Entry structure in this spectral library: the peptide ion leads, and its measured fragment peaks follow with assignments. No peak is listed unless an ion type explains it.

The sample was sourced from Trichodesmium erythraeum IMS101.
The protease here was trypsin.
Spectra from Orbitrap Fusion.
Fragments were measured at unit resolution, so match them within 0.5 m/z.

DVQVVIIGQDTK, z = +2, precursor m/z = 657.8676
147.12 96 y_1
187.02 698 a_2
215.02 280 b_2
248.15 172 y_2
315.04 113 a_3
343.09 975 b_3
345.12 129 y_3-H2O
363.17 125 y_3
442.13 492 b_4
474.12 94 y_4-NH3
491.12 79 y_4
530.14 101 y_5-H2O
541.19 291 b_5
548.26 999 y_5
549.20 209 y_5 13C
661.28 638 y_6
662.21 193 y_6 13C
774.35 798 y_7
775.38 438 y_7 13C
873.38 753 y_8
874.40 342 y_8 13C
972.45 352 y_9
973.47 205 y_9 13C
Confidence: near certain